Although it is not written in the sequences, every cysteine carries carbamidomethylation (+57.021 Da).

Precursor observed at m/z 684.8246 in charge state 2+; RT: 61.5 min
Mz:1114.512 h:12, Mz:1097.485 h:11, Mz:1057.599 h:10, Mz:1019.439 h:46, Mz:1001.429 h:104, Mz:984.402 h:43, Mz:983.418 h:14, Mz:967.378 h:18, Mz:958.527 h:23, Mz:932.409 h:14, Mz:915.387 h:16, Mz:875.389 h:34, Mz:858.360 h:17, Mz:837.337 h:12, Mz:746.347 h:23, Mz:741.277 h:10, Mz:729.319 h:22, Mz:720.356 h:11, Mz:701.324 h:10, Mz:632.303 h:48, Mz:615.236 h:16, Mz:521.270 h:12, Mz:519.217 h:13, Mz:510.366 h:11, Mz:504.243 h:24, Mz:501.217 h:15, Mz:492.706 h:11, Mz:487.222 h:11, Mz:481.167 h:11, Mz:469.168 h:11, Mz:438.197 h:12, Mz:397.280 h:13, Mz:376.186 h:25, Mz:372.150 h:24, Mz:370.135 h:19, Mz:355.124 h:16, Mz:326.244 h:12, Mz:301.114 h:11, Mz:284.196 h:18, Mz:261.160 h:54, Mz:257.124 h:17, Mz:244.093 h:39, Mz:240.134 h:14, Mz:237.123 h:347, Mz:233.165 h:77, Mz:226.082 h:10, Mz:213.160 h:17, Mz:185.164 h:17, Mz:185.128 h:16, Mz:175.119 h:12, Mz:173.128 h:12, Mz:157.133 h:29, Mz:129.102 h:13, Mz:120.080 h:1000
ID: LFDQQNEGSIFA
Confidence in the match: 99%
Modified residues: none | Monoisotopic mass: 1367.6357 Da | Cleavages seen: 9 of 11 | From protein: Cupin type-1 domain-containing protein (LOC100787186, I1L860) | Protein's organism: Glycine max | Neutral mass: 1367.635 Da | Specificity: one end was not made by the enzyme | Residues the ladder does not order: L1-F2, F11-A12
Explained peaks:
Mz:1114.512 h:12 ann:b10-18, Mz:1097.485 h:11 ann:unknown, Mz:1057.599 h:10 ann:unknown, Mz:1019.439 h:46 ann:b9, Mz:1001.429 h:104 ann:b9-18, Mz:984.402 h:43 ann:unknown, Mz:983.418 h:14 ann:unknown, Mz:967.378 h:18 ann:unknown, Mz:958.527 h:23 ann:unknown, Mz:932.409 h:14 ann:b8, Mz:915.387 h:16 ann:b8-17, Mz:875.389 h:34 ann:b7, Mz:858.360 h:17 ann:b7-17, Mz:837.337 h:12 ann:unknown, Mz:746.347 h:23 ann:b6, Mz:741.277 h:10 ann:unknown, Mz:729.319 h:22 ann:b6-17, Mz:720.356 h:11 ann:unknown, Mz:701.324 h:10 ann:unknown, Mz:632.303 h:48 ann:b5, Mz:615.236 h:16 ann:unknown, Mz:521.270 h:12 ann:unknown, Mz:519.217 h:13 ann:internal-FDQQ, Mz:510.366 h:11 ann:unknown, Mz:504.243 h:24 ann:b4, Mz:501.217 h:15 ann:unknown, Mz:492.706 h:11 ann:unknown, Mz:487.222 h:11 ann:b4-17, Mz:481.167 h:11 ann:unknown, Mz:469.168 h:11 ann:unknown, Mz:438.197 h:12 ann:unknown, Mz:397.280 h:13 ann:unknown, Mz:376.186 h:25 ann:b3, Mz:372.150 h:24 ann:internal-DQQ, Mz:370.135 h:19 ann:unknown, Mz:355.124 h:16 ann:unknown, Mz:326.244 h:12 ann:unknown, Mz:301.114 h:11 ann:internal-NEG, Mz:284.196 h:18 ann:unknown, Mz:261.160 h:54 ann:b2, Mz:257.124 h:17 ann:internal-QQ, Mz:244.093 h:39 ann:internal-DQ, Mz:240.134 h:14 ann:unknown, Mz:237.123 h:347 ann:y2, Mz:233.165 h:77 ann:a2, Mz:226.082 h:10 ann:unknown, Mz:213.160 h:17 ann:unknown, Mz:185.164 h:17 ann:unknown, Mz:185.128 h:16 ann:unknown, Mz:175.119 h:12 ann:unknown, Mz:173.128 h:12 ann:unknown, Mz:157.133 h:29 ann:unknown, Mz:129.102 h:13 ann:unknown, Mz:120.080 h:1000 ann:F immonium

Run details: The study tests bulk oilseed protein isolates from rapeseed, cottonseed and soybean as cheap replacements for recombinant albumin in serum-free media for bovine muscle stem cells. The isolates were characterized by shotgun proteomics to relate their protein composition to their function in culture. Sample details: organism: Glycine max; material: soybean protein isolate; extract: alkaline extraction, acid precipitation, soluble at pH 7.2, ultrafiltration 3 kDa. Enzymatic digestion was performed using trypsin. Instrument: Orbitrap Exploris 480 (fragmentation by HCD).